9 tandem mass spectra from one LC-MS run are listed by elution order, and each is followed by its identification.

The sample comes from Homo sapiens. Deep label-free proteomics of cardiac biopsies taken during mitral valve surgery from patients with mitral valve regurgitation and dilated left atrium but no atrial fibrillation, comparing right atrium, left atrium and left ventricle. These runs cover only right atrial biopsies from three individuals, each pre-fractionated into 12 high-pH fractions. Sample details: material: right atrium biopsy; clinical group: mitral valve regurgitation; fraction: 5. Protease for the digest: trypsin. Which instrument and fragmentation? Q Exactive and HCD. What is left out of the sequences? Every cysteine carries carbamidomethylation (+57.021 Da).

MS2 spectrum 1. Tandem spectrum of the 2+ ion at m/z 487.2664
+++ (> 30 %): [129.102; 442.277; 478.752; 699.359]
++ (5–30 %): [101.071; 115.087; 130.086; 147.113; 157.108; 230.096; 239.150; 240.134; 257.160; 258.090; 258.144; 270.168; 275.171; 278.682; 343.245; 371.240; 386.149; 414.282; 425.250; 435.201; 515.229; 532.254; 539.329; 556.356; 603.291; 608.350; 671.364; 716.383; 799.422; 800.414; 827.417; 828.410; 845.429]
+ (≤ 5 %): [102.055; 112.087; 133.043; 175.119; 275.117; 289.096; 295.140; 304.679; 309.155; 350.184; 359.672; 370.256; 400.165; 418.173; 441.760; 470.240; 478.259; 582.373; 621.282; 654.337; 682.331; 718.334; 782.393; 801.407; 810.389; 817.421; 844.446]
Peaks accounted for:
y(1): 147.113
y(2): 275.171
y(3): 435.201
y(4): 532.254
y(5): 603.291
y(7): 817.421
b(3): 371.240
b(4): 442.277
b(5): 539.329
b(5)^2: 270.168
b(6): 699.359
b(6)^2: 350.184
b(7): 827.417
y(1)-H2O: 129.102
y(1)-NH3: 130.086
y(2)-H2O: 257.160
y(2)-NH3: 258.144
y(3)-NH3: 418.173
y(4)-NH3: 515.229
b(4)-NH3: 425.250
b(6)-NH3: 682.331
b(7)-NH3: 810.389
a(3): 343.245
a(4): 414.282
a(6): 671.364
a(7): 799.422
parent-H2O^2: 478.259
parent-NH3^2: 478.752
internal PC-CO: 230.096
internal PC: 258.090
internal CQ: 289.096
internal PCQ: 386.149
imm Q: 101.071
imm R-NH3: 112.087
imm C(cam): 133.043
Proposed peptide: RTIAPCQK - 0.99
Matched intensity: 77%
Bonds covered: 6 of 7
Species: Homo sapiens

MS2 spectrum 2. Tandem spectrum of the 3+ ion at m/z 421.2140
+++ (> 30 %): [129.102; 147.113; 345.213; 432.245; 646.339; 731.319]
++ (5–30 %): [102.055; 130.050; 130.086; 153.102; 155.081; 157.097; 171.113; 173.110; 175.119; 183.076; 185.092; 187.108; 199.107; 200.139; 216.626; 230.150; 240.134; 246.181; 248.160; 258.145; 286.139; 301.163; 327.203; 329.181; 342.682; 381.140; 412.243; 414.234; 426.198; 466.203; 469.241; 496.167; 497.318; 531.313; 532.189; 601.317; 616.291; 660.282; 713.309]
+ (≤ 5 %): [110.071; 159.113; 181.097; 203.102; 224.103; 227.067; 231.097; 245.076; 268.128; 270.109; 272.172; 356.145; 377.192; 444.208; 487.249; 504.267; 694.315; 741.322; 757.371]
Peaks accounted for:
y(1): 147.113
y(2): 248.160
y(3): 345.213
y(3)^2: 173.110
y(4): 432.245
y(4)^2: 216.626
y(5): 531.313
y(6): 646.339
b(2): 200.139
b(3): 329.181
b(5): 487.249
b(6): 616.291
b(7): 731.319
y(1)-H2O: 129.102
y(1)-NH3: 130.086
y(2)-H2O: 230.150
y(3)-H2O: 327.203
y(4)-H2O: 414.234
y(7)-H2O: 757.371
b(4)-NH3^2: 185.092
b(5)-H2O: 469.241
b(7)-H2O: 713.309
internal VS-CO: 159.113
internal PT-CO: 171.113
internal PT-H2O: 181.097
internal VS: 187.108
internal PT: 199.107
internal TE-CO: 203.102
internal ED-H2O: 227.067
internal TE: 231.097
internal KE-H2O: 240.134
internal ED: 245.076
internal KE: 258.145
internal SPT-H2O: 268.128
internal SPT: 286.139
imm E: 102.055
Proposed peptide: AKEGTEDVSPTK - 0.99
Matched intensity: 74%
Bonds covered: 9 of 11
Species: Homo sapiens

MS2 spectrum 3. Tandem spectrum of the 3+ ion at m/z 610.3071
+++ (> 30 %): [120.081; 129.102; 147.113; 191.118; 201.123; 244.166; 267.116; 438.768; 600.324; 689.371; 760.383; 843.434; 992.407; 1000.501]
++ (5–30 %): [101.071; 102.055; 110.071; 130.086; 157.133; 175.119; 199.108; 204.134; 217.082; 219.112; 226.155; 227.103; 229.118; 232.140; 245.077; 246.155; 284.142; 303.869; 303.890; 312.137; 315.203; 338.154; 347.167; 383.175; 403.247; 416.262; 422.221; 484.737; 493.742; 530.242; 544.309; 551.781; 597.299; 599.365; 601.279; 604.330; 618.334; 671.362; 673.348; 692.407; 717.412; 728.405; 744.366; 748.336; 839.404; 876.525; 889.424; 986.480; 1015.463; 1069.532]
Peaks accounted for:
y(1): 147.113
y(2): 244.166
y(3): 315.203
y(5): 544.309
y(6): 673.348
y(7): 760.383
y(8): 889.424
y(9): 986.480
y(9)^2: 493.742
b(3): 403.247
b(5): 599.365
b(6): 728.405
b(7): 843.434
b(7)^2: 422.221
b(9): 1069.532
y(1)-H2O: 129.102
y(1)-NH3: 130.086
y(2)-H2O: 226.155
y(9)-H2O^2: 484.737
imm Q: 101.071
imm E: 102.055
imm F: 120.081
Proposed peptide: VFRPVEDPESEQTAPK - 0.99
Matched intensity: 38%
Bonds covered: 11 of 15
Species: Homo sapiens

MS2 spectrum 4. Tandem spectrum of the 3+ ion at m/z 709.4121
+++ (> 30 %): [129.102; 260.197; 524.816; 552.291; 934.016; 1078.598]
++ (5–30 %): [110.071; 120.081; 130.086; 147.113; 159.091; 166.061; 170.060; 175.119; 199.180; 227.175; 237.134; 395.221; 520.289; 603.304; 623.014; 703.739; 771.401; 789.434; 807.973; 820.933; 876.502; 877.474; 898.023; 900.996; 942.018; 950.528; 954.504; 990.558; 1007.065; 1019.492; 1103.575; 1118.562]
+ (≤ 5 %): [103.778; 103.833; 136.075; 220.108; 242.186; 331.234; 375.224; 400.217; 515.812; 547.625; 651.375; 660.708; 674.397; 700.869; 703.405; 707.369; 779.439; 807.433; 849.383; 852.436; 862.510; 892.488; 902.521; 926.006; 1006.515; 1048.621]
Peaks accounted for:
y(1): 147.113
y(2): 260.197
y(3): 375.224
y(7): 779.439
y(9): 1048.621
y(9)^2: 524.816
y(16)^2: 900.996
y(17)^2: 950.528
y(18)^2: 1007.065
b(2): 227.175
b(10): 1078.598
b(12)^2: 674.397
b(15)^2: 807.973
b(16)^2: 876.502
b(17)^2: 934.016
b(18)^2: 990.558
y(1)-H2O: 129.102
y(1)-NH3: 130.086
y(2)-H2O: 242.186
y(9)-H2O^2: 515.812
y(16)-NH3^2: 892.488
y(17)-NH3^2: 942.018
a(2): 199.180
parent-H2O^3: 703.405
parent-NH3^3: 703.739
imm H: 110.071
Proposed peptide: ILVQARPGQDIRPIGHDIK - 0.99
Matched intensity: 63%
Bonds covered: 9 of 18
Species: Homo sapiens

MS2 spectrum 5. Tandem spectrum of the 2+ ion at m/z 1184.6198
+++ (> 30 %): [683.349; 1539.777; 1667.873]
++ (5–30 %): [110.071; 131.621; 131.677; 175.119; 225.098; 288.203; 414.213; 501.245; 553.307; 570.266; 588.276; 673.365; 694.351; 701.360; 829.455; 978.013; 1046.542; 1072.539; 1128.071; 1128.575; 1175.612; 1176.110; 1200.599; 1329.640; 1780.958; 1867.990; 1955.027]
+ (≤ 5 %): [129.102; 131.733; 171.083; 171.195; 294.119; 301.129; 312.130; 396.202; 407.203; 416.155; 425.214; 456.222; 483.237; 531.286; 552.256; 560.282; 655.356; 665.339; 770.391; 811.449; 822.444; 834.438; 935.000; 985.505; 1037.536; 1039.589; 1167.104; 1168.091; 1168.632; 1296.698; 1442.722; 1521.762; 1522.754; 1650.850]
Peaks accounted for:
y(1): 175.119
y(2): 288.203
y(4): 531.286
y(5): 694.351
y(6): 822.444
y(7): 985.505
y(8): 1072.539
y(9): 1200.599
y(10): 1329.640
y(11): 1442.722
y(12): 1539.777
y(12)^2: 770.391
y(13): 1667.873
y(13)^2: 834.438
y(14): 1780.958
y(15): 1867.990
y(16): 1955.027
y(16)^2: 978.013
y(17)^2: 1046.542
y(18)^2: 1128.071
b(3): 414.213
b(4): 501.245
b(5): 588.276
b(6): 701.360
b(7): 829.455
b(9): 1039.589
b(10): 1168.632
b(11): 1296.698
y(12)-H2O: 1521.762
y(12)-NH3: 1522.754
y(13)-NH3: 1650.850
y(17)-H2O^2: 1037.536
b(3)-H2O: 396.202
b(4)-H2O: 483.237
b(5)-H2O: 570.266
b(6)-H2O: 683.349
b(7)-H2O: 811.449
a(5): 560.282
a(6): 673.365
parent-H2O^2: 1175.612
parent-NH3^2: 1176.110
internal HS: 225.098
internal HSS-H2O: 294.119
internal YH: 301.129
internal HSS: 312.130
internal HSSI: 425.214
imm H: 110.071
y(18)^2 iso1: 1128.575
Proposed peptide: IYHSSIKPLEQSYKYNELR - 0.99
Matched intensity: 88%
Bonds covered: 17 of 18
Species: Homo sapiens

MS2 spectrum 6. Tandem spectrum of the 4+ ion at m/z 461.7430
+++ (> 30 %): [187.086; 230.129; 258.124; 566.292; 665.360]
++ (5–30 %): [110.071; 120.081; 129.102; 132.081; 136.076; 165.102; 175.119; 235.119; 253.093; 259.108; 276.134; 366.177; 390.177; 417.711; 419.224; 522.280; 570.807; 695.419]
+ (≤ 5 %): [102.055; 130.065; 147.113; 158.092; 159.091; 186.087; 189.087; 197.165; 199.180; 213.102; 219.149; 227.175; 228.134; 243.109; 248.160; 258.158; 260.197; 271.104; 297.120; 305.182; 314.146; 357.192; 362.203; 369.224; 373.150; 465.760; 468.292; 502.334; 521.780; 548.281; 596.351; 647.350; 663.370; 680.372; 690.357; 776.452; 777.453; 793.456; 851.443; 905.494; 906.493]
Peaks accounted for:
y(1): 175.119
y(5): 680.372
y(6): 793.456
y(7)^2: 465.760
y(11)^2: 690.357
b(2): 253.093
b(3): 366.177
b(5): 566.292
y(1)-NH3: 158.092
b(5)-H2O: 548.281
imm E: 102.055
imm H: 110.071
imm F: 120.081
imm Y: 136.076
Proposed peptide: DHLVTAYNHLFETKR - 0.99
Matched intensity: 22%
Bonds covered: 8 of 14
Species: Homo sapiens

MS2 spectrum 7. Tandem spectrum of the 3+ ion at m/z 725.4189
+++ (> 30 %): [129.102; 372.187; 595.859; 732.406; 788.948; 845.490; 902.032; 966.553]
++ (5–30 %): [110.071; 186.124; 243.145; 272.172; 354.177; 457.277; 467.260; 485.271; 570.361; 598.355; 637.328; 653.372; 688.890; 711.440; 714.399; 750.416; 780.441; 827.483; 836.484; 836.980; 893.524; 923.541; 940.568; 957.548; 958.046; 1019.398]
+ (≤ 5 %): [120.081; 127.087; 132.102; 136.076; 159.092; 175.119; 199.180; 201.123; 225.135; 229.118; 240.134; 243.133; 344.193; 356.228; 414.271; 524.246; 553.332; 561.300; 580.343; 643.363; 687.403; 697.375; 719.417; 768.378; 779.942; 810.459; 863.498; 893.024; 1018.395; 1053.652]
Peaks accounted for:
y(1): 175.119
y(2): 272.172
y(6): 643.363
y(7): 714.399
y(8): 827.483
y(9): 940.568
y(10): 1053.652
y(11)^2: 595.859
y(12)^2: 653.372
y(13)^2: 688.890
y(14)^2: 732.406
y(15)^2: 788.948
y(17)^2: 902.032
y(18)^2: 966.553
y(19)^3: 687.403
b(3): 243.145
b(4): 372.187
b(5): 485.271
b(6): 598.355
b(7): 711.440
b(11)^2: 561.300
y(7)-NH3: 697.375
y(8)-NH3: 810.459
y(9)-NH3: 923.541
y(15)-H2O^2: 779.942
y(15)-NH3^2: 780.441
y(17)-H2O^2: 893.024
y(17)-NH3^2: 893.524
y(18)-H2O^2: 957.548
y(18)-NH3^2: 958.046
b(3)-H2O: 225.135
b(4)-H2O: 354.177
b(5)-H2O: 467.260
b(6)-H2O: 580.343
a(4): 344.193
a(5): 457.277
a(6): 570.361
parent-H2O^3: 719.417
internal GK: 186.124
internal LS: 201.123
internal EI: 243.133
imm H: 110.071
Proposed peptide: GGKEILLSADHIIIATGGRPR - 0.99
Matched intensity: 71%
Bonds covered: 16 of 20
Species: Homo sapiens

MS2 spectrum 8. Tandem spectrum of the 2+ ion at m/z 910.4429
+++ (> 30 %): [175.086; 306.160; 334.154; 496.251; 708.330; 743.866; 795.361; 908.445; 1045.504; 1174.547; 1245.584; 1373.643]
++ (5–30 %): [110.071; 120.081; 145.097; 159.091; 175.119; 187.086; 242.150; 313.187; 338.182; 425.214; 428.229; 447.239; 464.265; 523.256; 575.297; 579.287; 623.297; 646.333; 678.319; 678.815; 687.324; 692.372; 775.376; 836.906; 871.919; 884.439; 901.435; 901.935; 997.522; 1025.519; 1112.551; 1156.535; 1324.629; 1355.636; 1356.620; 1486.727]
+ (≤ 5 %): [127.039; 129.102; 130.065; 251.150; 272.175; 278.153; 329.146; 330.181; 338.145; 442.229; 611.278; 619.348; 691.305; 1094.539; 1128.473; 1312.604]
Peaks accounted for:
y(1): 175.119
y(2): 338.182
y(3): 425.214
y(4): 496.251
y(5): 611.278
y(6): 708.330
y(7): 795.361
y(8): 908.445
y(9): 1045.504
y(9)^2: 523.256
y(10): 1174.547
y(11): 1245.584
y(11)^2: 623.297
y(12): 1373.643
y(12)^2: 687.324
y(13): 1486.727
y(13)^2: 743.866
y(14)^2: 836.906
b(2): 334.154
b(3): 447.239
b(4): 575.297
b(5): 646.333
b(6): 775.376
b(8): 1025.519
b(9): 1112.551
b(11): 1324.629
y(6)-NH3: 691.305
y(10)-H2O: 1156.535
y(12)-H2O: 1355.636
y(12)-NH3: 1356.620
y(12)-H2O^2: 678.319
y(12)-NH3^2: 678.815
b(9)-H2O: 1094.539
a(2): 306.160
a(8): 997.522
parent-H2O^2: 901.435
parent-NH3^2: 901.935
internal LQ: 242.150
internal HL: 251.150
internal LQA: 313.187
internal QAE: 329.146
internal AEH: 338.145
internal WLQ: 428.229
internal LQAE: 442.229
imm H: 110.071
imm F: 120.081
imm W: 159.091
Proposed peptide: FWLQAEHLSPDASYR - 0.99
Matched intensity: 90%
Bonds covered: 14 of 14
Species: Homo sapiens

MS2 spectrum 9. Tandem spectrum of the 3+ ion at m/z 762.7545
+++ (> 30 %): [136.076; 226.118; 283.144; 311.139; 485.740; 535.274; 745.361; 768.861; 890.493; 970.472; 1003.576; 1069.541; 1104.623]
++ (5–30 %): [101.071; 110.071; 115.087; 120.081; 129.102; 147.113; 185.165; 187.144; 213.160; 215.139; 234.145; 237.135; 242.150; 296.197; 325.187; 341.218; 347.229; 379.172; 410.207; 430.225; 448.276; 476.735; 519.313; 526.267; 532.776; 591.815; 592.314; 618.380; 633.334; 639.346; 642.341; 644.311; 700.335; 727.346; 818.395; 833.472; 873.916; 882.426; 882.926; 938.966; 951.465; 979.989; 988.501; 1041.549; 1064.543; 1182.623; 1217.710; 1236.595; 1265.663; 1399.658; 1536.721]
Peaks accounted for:
y(1): 147.113
y(2): 234.145
y(3): 347.229
y(4): 448.276
y(5): 519.313
y(6): 618.380
y(8): 833.472
y(9): 890.493
y(10): 1003.576
y(11): 1104.623
y(12): 1217.710
b(4): 379.172
b(7): 644.311
b(8): 745.361
b(10): 970.472
b(10)^2: 485.740
b(11): 1069.541
b(11)^2: 535.274
b(12): 1182.623
b(12)^2: 591.815
b(13)^2: 642.341
y(1)-H2O: 129.102
b(8)-H2O: 727.346
b(10)-H2O^2: 476.735
b(11)-H2O^2: 526.267
b(13)-H2O: 1265.663
b(13)-H2O^2: 633.334
a(11): 1041.549
internal VL-CO: 185.165
internal LT-CO: 187.144
internal VL: 213.160
internal LT: 215.139
internal PQ: 226.118
internal PQV: 325.187
internal QVL: 341.218
imm Q: 101.071
imm H: 110.071
b(12)^2 iso1: 592.314
Proposed peptide: SGPHPPATPQVLTIGSQVATLSK - 0.99
Matched intensity: 61%
Bonds covered: 15 of 22
Species: Homo sapiens